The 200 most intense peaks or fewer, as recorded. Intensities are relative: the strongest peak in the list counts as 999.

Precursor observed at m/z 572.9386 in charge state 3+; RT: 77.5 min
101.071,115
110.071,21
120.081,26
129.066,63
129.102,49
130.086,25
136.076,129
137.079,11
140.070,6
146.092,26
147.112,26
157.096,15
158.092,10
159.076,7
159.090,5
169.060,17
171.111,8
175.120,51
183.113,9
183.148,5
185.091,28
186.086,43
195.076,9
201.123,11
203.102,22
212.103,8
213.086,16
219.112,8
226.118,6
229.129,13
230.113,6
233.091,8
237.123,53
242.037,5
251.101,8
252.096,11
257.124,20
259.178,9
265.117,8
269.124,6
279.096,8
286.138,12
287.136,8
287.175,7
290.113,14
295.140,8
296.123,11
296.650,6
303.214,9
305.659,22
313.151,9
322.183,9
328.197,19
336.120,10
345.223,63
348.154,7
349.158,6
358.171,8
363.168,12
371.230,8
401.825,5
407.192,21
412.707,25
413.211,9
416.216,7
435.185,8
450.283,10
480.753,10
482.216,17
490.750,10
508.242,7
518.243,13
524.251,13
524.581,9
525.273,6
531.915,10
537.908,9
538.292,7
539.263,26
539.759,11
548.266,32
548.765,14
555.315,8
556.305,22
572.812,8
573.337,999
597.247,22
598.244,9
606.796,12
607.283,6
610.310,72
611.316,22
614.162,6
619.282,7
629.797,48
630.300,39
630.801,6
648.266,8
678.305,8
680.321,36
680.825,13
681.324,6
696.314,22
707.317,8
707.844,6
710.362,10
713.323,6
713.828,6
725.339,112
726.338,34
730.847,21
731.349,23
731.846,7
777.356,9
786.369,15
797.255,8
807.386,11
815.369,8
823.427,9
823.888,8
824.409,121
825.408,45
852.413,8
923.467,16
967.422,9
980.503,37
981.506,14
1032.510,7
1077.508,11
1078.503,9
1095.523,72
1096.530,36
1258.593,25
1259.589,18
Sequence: AGQTTYS[+27.9949]GVVDC[+57.0215]FRK [90%]
Calculated monoisotopic mass: 1715.7937 Da; Precursor mass error: +0.1 ppm; Matched intensity: 49%; Backbone bonds with an ion: 13 of 14; Measured neutral mass: 1715.794 Da
Peak identities:
imm. Y: 136.076
y6: 824.409
a2: 101.071
y5: 725.339
y9: 1095.523
y4: 610.310
b2: 129.066
int. TY-CO: 237.123
y1-H2O: 129.102
y10++: 629.797
y6 isotope: 825.408
int. GQ: 186.086
y10++ isotope: 630.300
y8: 980.503
y11++: 680.321
y9 isotope: 1096.530
y5 isotope: 726.338
y9++: 548.266
int. TT-H2O: 185.091
imm. F: 120.081
y9-H2O++: 539.263
y1: 147.112
y1-NH3: 130.086
y6++: 412.707
y10: 1258.593
y12++ isotope: 731.349
int. TT: 203.102
y4++: 305.659
y4 isotope: 611.316
y12++: 730.847
b3: 257.124
y10 isotope: 1259.589
y7: 923.467
y13-NH3++: 786.369
int. GV: 157.096
y8 isotope: 981.506
y9++ isotope: 548.765
a3: 229.129
y11++ isotope: 680.825
y9-H2O: 1077.508
imm. Y isotope: 137.079
y6-NH3: 807.386
int. GQ-CO: 158.092
int. YS[+27.9949]G: 336.120
y8++: 490.750
y3: 450.283
y2: 303.214
y6++ isotope: 413.211
y9-H2O isotope: 1078.503
int. TY: 265.117
int. GQT: 287.136
int. QT-H2O: 212.103
int. YS[+27.9949]GV: 435.185
int. YS[+27.9949]-CO: 251.101
int. YS[+27.9949]: 279.096
b4: 358.171
y12++ 2nd isotope: 731.846
y10++ 2nd isotope: 630.801
y11++ 2nd isotope: 681.324
int. GQT-H2O: 269.124
int. QT: 230.113

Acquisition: Taxon: Mus musculus. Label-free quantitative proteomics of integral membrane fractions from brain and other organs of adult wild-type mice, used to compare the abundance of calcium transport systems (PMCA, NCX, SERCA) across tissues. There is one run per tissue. Proteins were cut into peptides with trypsin.